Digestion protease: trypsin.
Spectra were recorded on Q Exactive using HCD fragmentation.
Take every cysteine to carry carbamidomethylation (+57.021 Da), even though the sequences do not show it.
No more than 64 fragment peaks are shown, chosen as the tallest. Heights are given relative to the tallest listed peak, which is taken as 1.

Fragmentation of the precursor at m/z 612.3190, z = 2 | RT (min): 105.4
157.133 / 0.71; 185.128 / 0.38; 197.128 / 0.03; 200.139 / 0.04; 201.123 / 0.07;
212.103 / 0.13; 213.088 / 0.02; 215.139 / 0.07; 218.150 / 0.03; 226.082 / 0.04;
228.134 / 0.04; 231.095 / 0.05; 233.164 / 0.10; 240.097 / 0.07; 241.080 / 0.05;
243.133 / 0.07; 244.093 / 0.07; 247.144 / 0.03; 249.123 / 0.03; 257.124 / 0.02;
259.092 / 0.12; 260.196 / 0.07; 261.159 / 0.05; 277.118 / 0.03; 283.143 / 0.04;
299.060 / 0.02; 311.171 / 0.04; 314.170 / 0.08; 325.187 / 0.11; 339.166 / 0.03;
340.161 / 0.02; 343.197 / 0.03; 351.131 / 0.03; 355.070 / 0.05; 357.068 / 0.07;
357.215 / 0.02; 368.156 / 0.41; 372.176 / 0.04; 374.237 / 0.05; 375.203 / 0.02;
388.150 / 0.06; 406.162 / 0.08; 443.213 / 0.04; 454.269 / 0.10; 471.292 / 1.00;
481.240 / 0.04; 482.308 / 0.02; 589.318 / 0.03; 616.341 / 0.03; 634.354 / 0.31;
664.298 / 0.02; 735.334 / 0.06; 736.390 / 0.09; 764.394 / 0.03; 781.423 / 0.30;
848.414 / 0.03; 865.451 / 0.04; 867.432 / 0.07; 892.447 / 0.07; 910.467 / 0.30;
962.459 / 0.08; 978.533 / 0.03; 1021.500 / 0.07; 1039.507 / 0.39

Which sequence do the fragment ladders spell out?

Taking the precursor at m/z 612.3190 with its charge of 2+, we get a neutral mass of 1222.623 Da.

y ladder, read from the C-terminal end, beginning with water plus a proton (19.018):
y2 260.196: +241.178 = a gap, perhaps K + L/I
y3 374.237: +114.041 = N
y4 471.292: +97.055 = P
y5 634.354: +163.062 = Y
y6 781.423: +147.069 = F
y7 910.467: +129.044 = E
y8 1039.507: +129.040 = E
Mass difference, last y ion to MH+: 184.12 = a gap, perhaps A + L/I

b fragments, read from the N-terminus, starting with one proton (1.007):
b2 185.128: +184.121 = a gap, perhaps A + L/I
b3 314.170: +129.042 = E
b4 443.213: +129.043 = E

Partial sequence: [184.121 Da]EEFYPN[241.178 Da].

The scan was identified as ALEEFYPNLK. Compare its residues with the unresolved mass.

Gap 184.121 -> AL (184.121)
Gap 241.178 -> LK (241.179)
The whole peptide comes to 1222.623 Da, against 1222.623 measured.

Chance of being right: 99%
Marked peaks: 157.133 (a2), 185.128 (b2), 200.139 (internal NL-CO), 212.103 (internal PN), 215.139 (internal LE-CO), 228.134 (internal NL), 231.095 (internal EE-CO), 241.080 (internal EE-H2O), 243.133 (internal LE), 249.123 (internal EF-CO), 259.092 (internal EE), 260.196 (y2), 277.118 (internal EF), 314.170 (b3), 325.187 (internal PNL), 357.215 (y3-NH3), 372.176 (internal LEE), 374.237 (y3), 388.150 (internal EEF-H2O), 406.162 (internal EEF), 443.213 (b4), 454.269 (y4-NH3), 471.292 (y4), 634.354 (y5), 735.334 (b6-H2O), 764.394 (y6-NH3), 781.423 (y6), 892.447 (y7-H2O), 910.467 (y7), 1021.500 (y8-H2O), 1039.507 (y8)